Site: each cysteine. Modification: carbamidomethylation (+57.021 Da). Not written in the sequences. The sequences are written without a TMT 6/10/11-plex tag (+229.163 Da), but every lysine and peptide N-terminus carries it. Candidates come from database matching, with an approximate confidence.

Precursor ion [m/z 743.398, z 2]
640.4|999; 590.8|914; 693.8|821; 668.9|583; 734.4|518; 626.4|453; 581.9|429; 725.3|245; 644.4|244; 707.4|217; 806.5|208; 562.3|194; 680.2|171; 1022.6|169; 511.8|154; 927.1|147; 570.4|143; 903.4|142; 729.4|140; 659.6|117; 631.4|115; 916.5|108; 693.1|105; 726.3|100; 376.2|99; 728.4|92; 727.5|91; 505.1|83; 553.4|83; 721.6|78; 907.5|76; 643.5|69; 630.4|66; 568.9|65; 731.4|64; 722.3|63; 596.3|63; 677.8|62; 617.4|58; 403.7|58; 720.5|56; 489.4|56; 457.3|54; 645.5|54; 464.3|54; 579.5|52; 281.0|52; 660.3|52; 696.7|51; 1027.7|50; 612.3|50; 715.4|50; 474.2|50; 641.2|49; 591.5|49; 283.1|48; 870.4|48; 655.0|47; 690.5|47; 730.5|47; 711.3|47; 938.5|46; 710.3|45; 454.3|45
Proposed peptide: NLLHVTDTGVGM, firm
Formula: C61[13C]4H109N16[15N]O20S
Theoretical neutral mass: 1484.7860 Da
Matched intensity: 48%
Bonds covered: 10 of 11
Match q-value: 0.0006
From protein: Endoplasmin (Hsp90b1, Q66HD0)
Protein positions: 143-154
Termini: one end was not made by the enzyme
What each peak is:
m/z 464.3: y5
m/z 680.2: y7
m/z 916.5: y9
m/z 457.3: b2
m/z 570.4: b3
m/z 707.4: b4
m/z 806.5: b5
m/z 907.5: b6
m/z 1022.6: b7
m/z 511.8: b7(2+)
m/z 562.3: b8(2+)
m/z 590.8: b9(2+)
m/z 640.4: b10(2+)
m/z 668.9: b11(2+)
m/z 553.4: b3-NH3
m/z 690.5: b4-NH3
m/z 734.4: p-H2O(2+)

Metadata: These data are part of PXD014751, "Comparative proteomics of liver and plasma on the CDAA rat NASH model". The sample was prepared from Rattus norvegicus. Sample details: strain: Han Wistar (RjHan:WI); time: 12 weeks on diet; diet: CDAA and CSAA animals mixed in one TMT plex. The peptides result from digestion with trypsin. Fragmentation by CID; spectra measured on Orbitrap Fusion Lumos. Fragments were measured at unit resolution, so match them within 0.5 m/z.